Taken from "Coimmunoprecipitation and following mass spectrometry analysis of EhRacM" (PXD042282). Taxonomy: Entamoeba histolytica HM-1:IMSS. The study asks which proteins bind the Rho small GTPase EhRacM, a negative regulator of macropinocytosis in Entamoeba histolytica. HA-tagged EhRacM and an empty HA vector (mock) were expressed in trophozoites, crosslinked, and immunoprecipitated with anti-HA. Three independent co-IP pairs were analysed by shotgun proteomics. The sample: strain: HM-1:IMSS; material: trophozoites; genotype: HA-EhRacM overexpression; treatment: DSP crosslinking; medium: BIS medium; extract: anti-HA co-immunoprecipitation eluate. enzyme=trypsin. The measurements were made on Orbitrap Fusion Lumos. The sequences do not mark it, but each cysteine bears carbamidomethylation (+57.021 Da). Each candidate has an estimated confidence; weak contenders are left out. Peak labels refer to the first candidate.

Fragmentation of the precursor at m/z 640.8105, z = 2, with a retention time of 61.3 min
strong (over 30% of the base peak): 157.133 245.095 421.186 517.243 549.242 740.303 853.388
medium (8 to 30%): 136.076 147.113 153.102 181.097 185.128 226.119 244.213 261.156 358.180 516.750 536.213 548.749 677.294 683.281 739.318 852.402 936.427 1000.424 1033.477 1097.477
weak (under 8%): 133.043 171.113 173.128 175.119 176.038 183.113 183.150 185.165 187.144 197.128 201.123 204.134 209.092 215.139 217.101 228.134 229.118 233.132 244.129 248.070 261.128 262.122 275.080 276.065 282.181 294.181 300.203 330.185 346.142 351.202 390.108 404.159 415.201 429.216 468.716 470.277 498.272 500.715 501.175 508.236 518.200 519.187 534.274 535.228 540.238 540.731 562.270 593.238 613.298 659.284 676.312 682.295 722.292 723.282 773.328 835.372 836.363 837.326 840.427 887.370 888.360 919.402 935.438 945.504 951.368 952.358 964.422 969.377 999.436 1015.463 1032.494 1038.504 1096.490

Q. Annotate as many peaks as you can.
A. [(147.113, "y1+"), (261.156, "y2+"), (421.186, "y3+"), (535.228, "y4+"), (682.295, "y5+"), (739.318, "y6+"), (852.402, "y7+"), (999.436, "y8+"), (1096.490, "y9+"), (548.749, "y9++"), (185.128, "b2+"), (282.181, "b3+"), (429.216, "b4+"), (244.129, "y2-NH3+"), (404.159, "y3-NH3+"), (518.200, "y4-NH3+"), (722.292, "y6-NH3+"), (835.372, "y7-NH3+"), (935.438, "y8-CH4SO+"), (1032.494, "y9-CH4SO+"), (516.750, "y9-CH4SO++"), (540.238, "y9-NH3++"), (157.133, "a2+"), (358.180, "int(LPM[Oxidation])"), (415.201, "int(PM[Oxidation]LG)"), (562.270, "int(PM[Oxidation]LGF)"), (676.312, "int(PM[Oxidation]LGFN)"), (133.043, "C(cam) immonium")]

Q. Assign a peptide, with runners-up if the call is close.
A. ALPM[Oxidation]LGFNCNK, confident

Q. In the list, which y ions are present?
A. y1, y2, y3, y4, y5, y6, y7, y8 and y9.

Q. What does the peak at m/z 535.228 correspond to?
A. At m/z 535.228 the ion is y4+, which denotes the last 4 residues (NCNK), charge 1+.

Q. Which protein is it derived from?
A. Grainin 2 (EHI_167310, A0A8U0WPU5), residues 137 to 147 (shared; other genes: 1).